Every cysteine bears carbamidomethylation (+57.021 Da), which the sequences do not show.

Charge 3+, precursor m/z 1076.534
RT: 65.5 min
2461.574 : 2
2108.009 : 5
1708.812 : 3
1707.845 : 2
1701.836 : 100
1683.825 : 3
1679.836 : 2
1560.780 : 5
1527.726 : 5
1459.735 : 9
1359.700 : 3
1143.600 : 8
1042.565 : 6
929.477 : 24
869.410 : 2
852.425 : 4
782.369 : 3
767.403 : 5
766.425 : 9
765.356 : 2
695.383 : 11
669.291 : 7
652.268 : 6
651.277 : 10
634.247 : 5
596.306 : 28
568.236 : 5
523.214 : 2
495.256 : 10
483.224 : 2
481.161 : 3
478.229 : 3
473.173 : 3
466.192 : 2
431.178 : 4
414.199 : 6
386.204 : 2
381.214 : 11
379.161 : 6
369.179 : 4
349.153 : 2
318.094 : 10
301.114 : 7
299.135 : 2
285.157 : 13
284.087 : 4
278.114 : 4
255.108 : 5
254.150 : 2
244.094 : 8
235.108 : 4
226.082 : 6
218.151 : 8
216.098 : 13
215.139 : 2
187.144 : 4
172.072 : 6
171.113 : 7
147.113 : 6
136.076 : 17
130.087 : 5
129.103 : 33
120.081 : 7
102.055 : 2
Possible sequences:
1) LGNENGTLLSDDYKFTTNTTIYAVTNYAK (very high, 99%)
Calculated mass: 3226.5670 Da | Share of listed intensity explained: 62% | Bond coverage: 15 of 28 | Measured neutral mass: 3226.580 Da | Residues the ladder does not order: L1-G2, N5-K14, T17-T19, Y22-A23
Peaks accounted for: 129.103 is y1-H2O; 596.306 is y5; 929.477 is y8; 136.076 is imm(Y); 285.157 is b3; 216.098 is internal TN; 695.383 is y6; 381.214 is y3; 495.256 is y4; 318.094 is internal SDD; 1459.735 is y13; 218.151 is y2; 244.094 is internal NE; 1143.600 is y10; 171.113 is b2; 120.081 is imm(F); 669.291 is b7-NH3; 301.114 is internal GNE; 147.113 is y1; 379.161 is internal TNY; 172.072 is internal GN; 414.199 is b4; 1042.565 is y9; 226.082 is internal NE-H2O; 568.236 is b6-NH3; 1560.780 is y14; 130.087 is y1-NH3; 235.108 is internal YA; 278.114 is internal NY; 431.178 is internal LSDD; 187.144 is internal TL-CO; 782.369 is b8-NH3; 478.229 is y4-NH3; 481.161 is internal SDDY; 215.139 is internal TL; 102.055 is imm(E); 386.204 is a4; 1707.845 is y15; 349.153 is internal NYA

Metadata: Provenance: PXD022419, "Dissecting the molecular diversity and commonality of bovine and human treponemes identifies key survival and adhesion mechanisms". Recorded for this sample: material: cell pellet. Digestion of the proteins employed trypsin. Measurements were performed with Q Exactive as the instrument.